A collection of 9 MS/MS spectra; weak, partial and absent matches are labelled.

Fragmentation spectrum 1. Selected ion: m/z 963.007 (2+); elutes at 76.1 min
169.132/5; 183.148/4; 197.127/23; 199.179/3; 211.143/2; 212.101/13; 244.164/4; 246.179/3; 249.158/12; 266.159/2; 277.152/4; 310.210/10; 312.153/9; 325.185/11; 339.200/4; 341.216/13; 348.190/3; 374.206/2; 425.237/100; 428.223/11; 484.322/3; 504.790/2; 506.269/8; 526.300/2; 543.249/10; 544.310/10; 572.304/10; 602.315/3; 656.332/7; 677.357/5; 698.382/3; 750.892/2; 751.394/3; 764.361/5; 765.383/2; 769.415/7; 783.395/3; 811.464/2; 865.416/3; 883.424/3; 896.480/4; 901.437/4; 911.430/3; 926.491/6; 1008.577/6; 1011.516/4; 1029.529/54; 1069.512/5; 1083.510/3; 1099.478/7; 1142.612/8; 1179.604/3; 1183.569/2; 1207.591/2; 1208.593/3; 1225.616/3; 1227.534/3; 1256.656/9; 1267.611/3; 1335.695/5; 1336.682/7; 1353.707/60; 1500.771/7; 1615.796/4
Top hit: [Delta:H(2)C(2)]-LGLDFPNLPYLIDGSHK
Estimated probability: 90%
Could also be: n/a
Mods: an acetaldehyde adduct on the N-terminus; Monoisotopic mass: 1924.0094 Da; Matched intensity: 80%; Order not fixed by the main ion series: L1-G2, P9-Y10, G14-K17
What each peak is: {"a2": 169.13, "internal LP-CO": 183.15, "b2": 197.13, "internal LP": 211.14, "internal PN": 212.10, "internal YL-CO": 249.16, "y2-H2O": 266.16, "internal YL": 277.15, "b3": 310.21, "internal PNL": 325.19, "internal LPY": 374.21, "b4": 425.24, "y4": 428.22, "y9-H2O++": 506.27, "y5": 543.25, "a5": 544.31, "b5": 572.30, "internal PYLID": 602.32, "y6": 656.33, "y12++": 677.36, "internal PNLPYL": 698.38, "y13++": 750.89, "y13++ isotope": 751.39, "b7-H2O": 765.38, "y7": 769.42, "b7": 783.40, "b8": 896.48, "y9-H2O": 1011.52, "y9": 1029.53, "y10": 1142.61, "y11": 1256.66, "y12-H2O": 1335.70, "y12-NH3": 1336.68, "y12": 1353.71, "y13": 1500.77, "y14": 1615.80}

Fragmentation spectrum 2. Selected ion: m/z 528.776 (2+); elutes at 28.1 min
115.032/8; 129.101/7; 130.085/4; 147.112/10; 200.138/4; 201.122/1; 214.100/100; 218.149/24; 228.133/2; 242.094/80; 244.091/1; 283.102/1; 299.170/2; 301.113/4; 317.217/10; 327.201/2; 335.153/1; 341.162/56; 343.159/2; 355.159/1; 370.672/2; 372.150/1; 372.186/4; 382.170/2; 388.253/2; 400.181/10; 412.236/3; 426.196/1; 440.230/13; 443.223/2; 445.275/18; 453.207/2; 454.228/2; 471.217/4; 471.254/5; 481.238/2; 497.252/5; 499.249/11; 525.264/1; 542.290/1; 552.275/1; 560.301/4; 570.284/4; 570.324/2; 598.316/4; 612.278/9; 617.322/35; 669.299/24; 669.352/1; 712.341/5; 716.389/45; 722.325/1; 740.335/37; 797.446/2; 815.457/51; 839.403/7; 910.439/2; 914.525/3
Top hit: [Formyl]-LVHSM[Oxidation]QVAK
Estimated probability: 30%
Could also be: LVHM[Oxidation]S[Formyl]QVAK 25%; LVH[Oxidation]S[Formyl]MQVAK 25%; LVHS[Formyl]M[Oxidation]QVAK 10%
What each peak is for the leading candidate: {"y1-H2O": 129.10, "y1-NH3": 130.09, "y1": 147.11, "y2-H2O": 200.14, "y2-NH3": 201.12, "y2": 218.15, "y3": 317.22, "b6++": 370.67, "y4": 445.28, "b5": 612.28, "a6": 712.34, "b6-H2O": 722.33, "b6": 740.34, "b7": 839.40, "b8": 910.44}

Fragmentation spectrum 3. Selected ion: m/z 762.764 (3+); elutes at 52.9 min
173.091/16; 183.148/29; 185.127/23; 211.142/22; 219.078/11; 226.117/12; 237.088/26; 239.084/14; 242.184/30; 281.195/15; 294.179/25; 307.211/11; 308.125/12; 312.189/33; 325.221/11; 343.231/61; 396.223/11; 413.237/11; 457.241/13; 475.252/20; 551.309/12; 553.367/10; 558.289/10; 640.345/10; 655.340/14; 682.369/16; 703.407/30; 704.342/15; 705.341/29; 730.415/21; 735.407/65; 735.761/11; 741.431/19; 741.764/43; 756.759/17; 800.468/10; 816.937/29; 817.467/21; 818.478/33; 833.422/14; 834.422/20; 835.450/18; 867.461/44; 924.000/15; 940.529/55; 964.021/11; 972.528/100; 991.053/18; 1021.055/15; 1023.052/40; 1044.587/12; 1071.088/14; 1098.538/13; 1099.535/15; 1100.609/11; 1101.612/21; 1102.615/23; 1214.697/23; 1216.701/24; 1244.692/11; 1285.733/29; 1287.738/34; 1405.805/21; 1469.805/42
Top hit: KLTPITYPQGLAM[Carbamidomethyl]AKEIGAVK
Estimated probability: 25%
Could also be: KLTPITYPQGLAMAK[Carbamidomethyl]EIGAVK 15%; something unlisted 60%
The peaks do not settle the modification site.
What each peak is for the leading candidate: {"b2": 242.18, "internal LTP-H2O": 294.18, "internal LTP": 312.19, "b3-H2O": 325.22, "b3": 343.23, "internal PQGL": 396.22, "internal TPIT": 413.24, "internal PITY": 475.25, "b5": 553.37, "y19+++": 682.37, "y14++": 735.41, "prec-H2O+++": 756.76, "y15++": 816.94, "y16++": 867.46, "y17++": 924.00, "y18-NH3++": 964.02, "y18++": 972.53, "b19++": 1021.06, "y19++": 1023.05, "y20-NH3++": 1071.09, "y12": 1244.69, "y14": 1469.81}

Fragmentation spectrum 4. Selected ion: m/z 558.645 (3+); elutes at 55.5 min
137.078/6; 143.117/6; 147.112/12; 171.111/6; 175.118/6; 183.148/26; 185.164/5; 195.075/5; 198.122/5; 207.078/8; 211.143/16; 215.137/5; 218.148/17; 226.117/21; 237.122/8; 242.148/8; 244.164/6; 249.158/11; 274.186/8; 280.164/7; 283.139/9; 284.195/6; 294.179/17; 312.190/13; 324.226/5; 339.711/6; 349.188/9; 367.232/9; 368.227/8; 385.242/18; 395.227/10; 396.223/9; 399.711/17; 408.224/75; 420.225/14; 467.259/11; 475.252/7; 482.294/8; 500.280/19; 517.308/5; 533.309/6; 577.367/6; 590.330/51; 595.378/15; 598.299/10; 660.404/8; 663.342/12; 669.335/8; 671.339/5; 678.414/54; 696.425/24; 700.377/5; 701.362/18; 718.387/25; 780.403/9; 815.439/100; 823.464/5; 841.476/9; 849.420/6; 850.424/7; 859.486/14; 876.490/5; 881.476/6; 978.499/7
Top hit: [Acetyl]-KLTPITYPQGLAMAK
Estimated probability: 90%
Could also be: n/a
Mods: acetylation on the N-terminus; Monoisotopic mass: 1672.9222 Da; Matched intensity: 78%; Order not fixed by the main ion series: none
What each peak is: {"a1": 143.12, "y1": 147.11, "b1": 171.11, "internal PI-CO": 183.15, "internal PQ-CO": 198.12, "internal PI": 211.14, "internal LT": 215.14, "y2": 218.15, "internal PQ": 226.12, "internal GLA": 242.15, "internal PQG": 283.14, "b2": 284.20, "internal LTP-H2O": 294.18, "internal LTP": 312.19, "b6-H2O++": 339.71, "y3": 349.19, "b3-H2O": 367.23, "b3": 385.24, "internal PQGL": 396.22, "y8-NH3++": 399.71, "y8++": 408.22, "y4": 420.23, "internal PQGLA": 467.26, "internal PITY": 475.25, "b4": 482.29, "y5": 533.31, "b5-H2O": 577.37, "y6": 590.33, "b5": 595.38, "internal PQGLAM": 598.30, "b6-H2O": 678.41, "b6": 696.43, "y7-NH3": 701.36, "y7": 718.39, "y8": 815.44, "b7-H2O": 841.48, "b7": 859.49, "y9": 978.50}

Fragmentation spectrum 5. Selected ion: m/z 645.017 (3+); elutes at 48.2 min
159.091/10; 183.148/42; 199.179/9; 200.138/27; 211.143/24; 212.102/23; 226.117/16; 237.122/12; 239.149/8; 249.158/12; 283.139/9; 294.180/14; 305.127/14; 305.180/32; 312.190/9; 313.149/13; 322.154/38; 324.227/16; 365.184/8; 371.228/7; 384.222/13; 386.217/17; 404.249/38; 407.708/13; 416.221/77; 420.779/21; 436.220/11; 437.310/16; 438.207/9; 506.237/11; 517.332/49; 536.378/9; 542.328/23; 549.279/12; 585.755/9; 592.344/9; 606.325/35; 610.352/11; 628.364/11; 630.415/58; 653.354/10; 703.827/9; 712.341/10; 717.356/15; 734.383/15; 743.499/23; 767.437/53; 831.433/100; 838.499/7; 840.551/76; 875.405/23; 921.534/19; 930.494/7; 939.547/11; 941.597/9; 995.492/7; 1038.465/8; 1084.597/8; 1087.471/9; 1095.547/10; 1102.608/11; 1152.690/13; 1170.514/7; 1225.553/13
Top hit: EK[Formyl]KLTPITYPQGLAM[Oxidation]AK
Estimated probability: 45%
Could also be: EKK[Formyl]LTPITYPQGLAM[Oxidation]AK 20%; EKKLT[Formyl]PITYPQGLAM[Oxidation]AK 10%; [Formyl]-EKKLTPITYPQGLAM[Oxidation]AK 10%
The peaks do not settle the modification site.
What each peak is for the leading candidate: {"y2-H2O": 200.14, "internal PQG": 283.14, "internal LTP-H2O": 294.18, "internal LTP": 312.19, "y3": 365.18, "y8-CH4SO++": 384.22, "y8-NH3++": 407.71, "y8++": 416.22, "y4": 436.22, "y6-CH4SO": 542.33, "y6": 606.33, "b5-H2O": 610.35, "b5": 628.36, "y7-NH3": 717.36, "y7": 734.38, "y8-CH4SO": 767.44, "y8": 831.43, "b7": 838.50, "b8-H2O": 921.53, "y9-CH4SO": 930.49, "b8": 939.55, "b9-H2O": 1084.60, "y10": 1095.55, "b9": 1102.61}

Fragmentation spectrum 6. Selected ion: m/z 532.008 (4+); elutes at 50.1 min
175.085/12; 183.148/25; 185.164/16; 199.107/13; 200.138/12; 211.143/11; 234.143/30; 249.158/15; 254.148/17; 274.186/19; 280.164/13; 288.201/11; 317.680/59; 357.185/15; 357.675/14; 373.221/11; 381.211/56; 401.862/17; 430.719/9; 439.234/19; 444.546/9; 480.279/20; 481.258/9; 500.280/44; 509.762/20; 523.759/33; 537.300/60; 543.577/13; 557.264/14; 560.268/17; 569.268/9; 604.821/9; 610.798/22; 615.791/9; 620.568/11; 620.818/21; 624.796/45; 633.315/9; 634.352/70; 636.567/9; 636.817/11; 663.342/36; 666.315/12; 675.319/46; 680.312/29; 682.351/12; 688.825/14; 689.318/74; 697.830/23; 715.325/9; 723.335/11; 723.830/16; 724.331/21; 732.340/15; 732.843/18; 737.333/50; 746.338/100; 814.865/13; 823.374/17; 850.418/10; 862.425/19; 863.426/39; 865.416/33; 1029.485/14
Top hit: LRDGDRFWW[Oxidation]ENPGVFSK
Estimated probability: 75%
Could also be: something unlisted 25%
What each peak is: {"y2": 234.14, "internal PGV": 254.15, "y6++": 317.68, "b6++": 357.19, "y3": 381.21, "b7++": 430.72, "y4": 480.28, "b8++": 523.76, "y5": 537.30, "b5": 557.26, "b9-H2O++": 615.79, "b9++": 624.80, "y6": 634.35, "b10-H2O++": 680.31, "b10++": 689.32, "y11-H2O++": 697.83, "b11-H2O++": 737.33, "b11++": 746.34, "b13-NH3++": 814.87, "b13++": 823.37, "b8-NH3": 1029.49}

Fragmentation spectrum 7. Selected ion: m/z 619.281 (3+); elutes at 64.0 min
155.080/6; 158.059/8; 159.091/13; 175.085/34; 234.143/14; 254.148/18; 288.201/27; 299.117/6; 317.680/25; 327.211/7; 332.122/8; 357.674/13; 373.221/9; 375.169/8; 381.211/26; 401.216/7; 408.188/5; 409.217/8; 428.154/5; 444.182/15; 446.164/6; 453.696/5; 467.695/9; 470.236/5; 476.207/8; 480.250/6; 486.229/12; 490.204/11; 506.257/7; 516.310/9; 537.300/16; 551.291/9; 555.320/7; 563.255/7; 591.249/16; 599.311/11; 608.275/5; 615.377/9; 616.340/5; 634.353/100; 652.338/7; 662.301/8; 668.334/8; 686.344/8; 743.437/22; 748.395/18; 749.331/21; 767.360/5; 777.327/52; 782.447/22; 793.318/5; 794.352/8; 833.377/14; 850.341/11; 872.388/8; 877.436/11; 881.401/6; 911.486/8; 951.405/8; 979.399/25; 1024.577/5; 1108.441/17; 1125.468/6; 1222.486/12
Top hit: DGDRFWW[Oxidation]ENPGVFSK
Estimated probability: 65%
Could also be: DGDRFW[Oxidation]WENPGVFSK 10%; something unlisted 25%
The peaks do not settle the modification site.
What each peak is for the leading candidate: {"internal PG": 155.08, "Imm-W": 159.09, "y2": 234.14, "internal PGV": 254.15, "y6++": 317.68, "internal W[Oxidation]E": 332.12, "y3": 381.21, "internal PGVF": 401.22, "internal W[Oxidation]EN-H2O": 428.15, "b4": 444.18, "internal W[Oxidation]EN": 446.16, "b7++": 490.20, "y5": 537.30, "a5": 563.26, "b5": 591.25, "y6-H2O": 616.34, "y6": 634.35, "y7": 748.40, "a6": 749.33, "b6": 777.33, "y8": 877.44, "a7": 951.41, "b7": 979.40, "b8": 1108.44, "b9": 1222.49}

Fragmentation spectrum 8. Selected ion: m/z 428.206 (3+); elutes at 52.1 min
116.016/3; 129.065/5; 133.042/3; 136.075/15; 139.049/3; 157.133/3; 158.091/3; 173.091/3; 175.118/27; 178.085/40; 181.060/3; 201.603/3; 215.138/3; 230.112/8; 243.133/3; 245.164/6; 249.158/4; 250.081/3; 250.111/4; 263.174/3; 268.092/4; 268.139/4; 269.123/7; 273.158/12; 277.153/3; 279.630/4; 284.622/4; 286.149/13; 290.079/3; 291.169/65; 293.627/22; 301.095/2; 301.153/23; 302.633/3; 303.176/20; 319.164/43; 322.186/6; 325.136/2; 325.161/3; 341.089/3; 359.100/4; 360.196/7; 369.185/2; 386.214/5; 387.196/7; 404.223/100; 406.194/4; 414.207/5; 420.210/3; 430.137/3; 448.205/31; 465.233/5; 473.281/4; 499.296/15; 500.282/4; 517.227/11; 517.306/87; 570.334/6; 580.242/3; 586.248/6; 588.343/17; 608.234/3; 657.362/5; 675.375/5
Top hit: [Acetyl]-YLEC[Carbamidomethyl]SALTQR
Estimated probability: 90%
Could also be: n/a
Mods: acetylation on the N-terminus and carbamidomethylation on C4; Monoisotopic mass: 1281.6023 Da; Matched intensity: 76%; Order not fixed by the main ion series: Y1-L2
What each peak is: {"Imm-C(cam)": 133.04, "Imm-Y": 136.08, "y1-NH3": 158.09, "y1": 175.12, "a1": 178.09, "internal LT": 215.14, "internal TQ": 230.11, "internal LE": 243.13, "y2-NH3": 286.15, "internal EC[Carbamidomethyl]": 290.08, "a2": 291.17, "b2-H2O": 301.15, "y2": 303.18, "b2": 319.16, "y3-H2O": 386.21, "y3-NH3": 387.20, "y3": 404.22, "a3": 420.21, "b3": 448.21, "y4-H2O": 499.30, "y4-NH3": 500.28, "y4": 517.31, "y5-H2O": 570.33, "a4": 580.24, "y5": 588.34, "b4": 608.23, "y6-H2O": 657.36, "y6": 675.38}

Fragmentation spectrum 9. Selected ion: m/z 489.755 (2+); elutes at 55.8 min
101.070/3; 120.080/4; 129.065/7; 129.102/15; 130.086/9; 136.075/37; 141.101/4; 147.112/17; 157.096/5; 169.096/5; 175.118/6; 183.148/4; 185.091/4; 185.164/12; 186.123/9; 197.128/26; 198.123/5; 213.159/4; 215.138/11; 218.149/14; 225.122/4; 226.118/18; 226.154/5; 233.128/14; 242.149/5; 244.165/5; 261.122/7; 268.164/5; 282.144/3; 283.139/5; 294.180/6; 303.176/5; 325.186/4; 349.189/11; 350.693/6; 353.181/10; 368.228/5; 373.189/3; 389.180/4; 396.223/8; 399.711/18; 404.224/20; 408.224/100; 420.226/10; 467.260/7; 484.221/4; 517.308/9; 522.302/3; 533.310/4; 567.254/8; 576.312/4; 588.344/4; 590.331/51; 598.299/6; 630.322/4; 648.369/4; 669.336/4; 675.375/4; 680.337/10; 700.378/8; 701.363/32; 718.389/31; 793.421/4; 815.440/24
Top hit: YPQGLAMAK
Estimated probability: 99%
Could also be: n/a
Mods: none; Monoisotopic mass: 977.5004 Da; Matched intensity: 66%; Order not fixed by the main ion series: none
What each peak is: {"Imm-Q": 101.07, "y1-H2O": 129.10, "y1-NH3": 130.09, "Imm-Y": 136.08, "y1": 147.11, "internal PQ-CO": 198.12, "y2": 218.15, "internal PQ": 226.12, "a2": 233.13, "internal GLA": 242.15, "b2": 261.12, "internal PQG": 283.14, "y3": 349.19, "internal GLAM": 373.19, "b3": 389.18, "internal PQGL": 396.22, "y8-NH3++": 399.71, "y8++": 408.22, "y4": 420.23, "internal PQGLA": 467.26, "y5": 533.31, "y6": 590.33, "internal PQGLAM": 598.30, "b6": 630.32, "y7-NH3": 701.36, "y7": 718.39, "y8": 815.44}

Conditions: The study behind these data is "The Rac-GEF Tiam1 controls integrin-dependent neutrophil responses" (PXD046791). The sample was sourced from Mus musculus. The study asks how the Rac-GEF Tiam1 controls neutrophil adhesion, migration and effector responses. Proteins binding nucleotide-free GST-Rac1-G15A were pulled down from fMLP-stimulated wild type and Tiam1 knockout mouse neutrophils and identified by mass spectrometry. Sample conditions: material: neutrophils; treatment: fMLP; bait GST-Rac1-G15A; extract: GST-Rac1-G15A pull-down, high-pH reversed-phase fractions. The proteins had been digested by trypsin. The instrument in this experiment was Orbitrap Fusion Lumos; ions were fragmented by HCD.